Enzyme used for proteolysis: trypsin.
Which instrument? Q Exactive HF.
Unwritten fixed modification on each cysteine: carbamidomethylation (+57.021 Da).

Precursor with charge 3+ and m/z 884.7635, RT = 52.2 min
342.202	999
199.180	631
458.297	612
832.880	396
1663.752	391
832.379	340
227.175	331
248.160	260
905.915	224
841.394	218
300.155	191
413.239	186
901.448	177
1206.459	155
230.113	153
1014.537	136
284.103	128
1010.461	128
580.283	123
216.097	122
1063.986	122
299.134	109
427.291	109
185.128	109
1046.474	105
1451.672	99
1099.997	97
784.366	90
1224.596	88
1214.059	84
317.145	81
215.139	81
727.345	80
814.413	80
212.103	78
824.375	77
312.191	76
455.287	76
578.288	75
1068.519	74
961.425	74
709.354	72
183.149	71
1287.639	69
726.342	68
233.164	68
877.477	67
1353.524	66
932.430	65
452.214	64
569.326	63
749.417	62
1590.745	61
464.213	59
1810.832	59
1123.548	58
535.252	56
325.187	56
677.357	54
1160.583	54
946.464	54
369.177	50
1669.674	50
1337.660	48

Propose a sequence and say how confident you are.
IIDIASTQFPDGGCYHQYQPLTK
P(correct): 0.99
Other possibilities: none in contention

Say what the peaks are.
185.128 → int. IA
199.180 → a2
212.103 → int. TQ-H2O
215.139 → int. LT
227.175 → b2
230.113 → int. TQ
248.160 → y2
299.134 → int. STQ-H2O
300.155 → int. DIA
312.191 → int. PLT
317.145 → int. STQ
342.202 → b3
413.239 → int. IDIA
427.291 → a4
455.287 → b4
458.297 → y4
464.213 → int. STQF
569.326 → y5-NH3
726.342 → y12 2+
749.417 → y6
832.379 → y14 2+
832.880 → y14 2+ M+1
877.477 → y7
905.915 → y15 2+
961.425 → y16-NH3 2+
1014.537 → y8
1063.986 → y18 2+
1160.583 → y9-NH3
1451.672 → y12
1663.752 → y14
1810.832 → y15

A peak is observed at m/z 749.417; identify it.
The peak at m/z 749.417 comes from y6, that is, the last 6 residues (YQPLTK), charge 1+.

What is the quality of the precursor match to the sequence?
The calculated m/z is 884.7636, so the error is -0.1 ppm.

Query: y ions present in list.
y2, y4, y6, y7, y8, y12, y14, y15 and y18.

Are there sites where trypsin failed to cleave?
No.